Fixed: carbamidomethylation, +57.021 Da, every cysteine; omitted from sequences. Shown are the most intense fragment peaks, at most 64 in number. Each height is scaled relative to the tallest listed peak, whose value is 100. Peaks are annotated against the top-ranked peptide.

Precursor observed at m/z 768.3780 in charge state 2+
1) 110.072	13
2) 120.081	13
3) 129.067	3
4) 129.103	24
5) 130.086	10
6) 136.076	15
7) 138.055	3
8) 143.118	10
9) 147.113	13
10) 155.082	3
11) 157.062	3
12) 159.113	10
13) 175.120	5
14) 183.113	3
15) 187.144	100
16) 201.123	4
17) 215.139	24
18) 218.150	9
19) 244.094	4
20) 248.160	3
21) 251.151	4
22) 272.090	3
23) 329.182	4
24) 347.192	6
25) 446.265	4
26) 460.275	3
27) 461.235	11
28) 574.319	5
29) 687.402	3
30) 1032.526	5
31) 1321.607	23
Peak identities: y1-H2O = 129.10, y1-NH3 = 130.09, y1 = 147.11, a2 = 187.14, y2-NH3 = 201.12, b2 = 215.14, y2 = 218.15, internal-NE = 244.09, y3-H2O = 329.18, y3 = 347.19, y4 = 461.24, y5 = 574.32, y6 = 687.40, y9 = 1032.53, y12 = 1321.61
Rank 1: TLSSDSEELLNEAK
Confidence in the match: high
Not ruled out: n/a
Molecular formula: C63H106N16O28
Theoretical neutral mass: 1534.7362 Da
Precursor mass error: +3.4 ppm
Backbone bonds with an ion: 8 of 13
From protein: Laminin subunit alpha-3 (Lama3, Q61789)
Observed mass: 1534.741 Da

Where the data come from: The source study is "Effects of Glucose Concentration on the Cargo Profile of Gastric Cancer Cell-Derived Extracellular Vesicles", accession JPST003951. Biological source: Mus musculus. Recorded for this sample: strain: GAN-KP gastric cancer cells; material: extracellular vesicles from conditioned medium. Enzyme used for proteolysis: trypsin. Spectrometer: Q Exactive.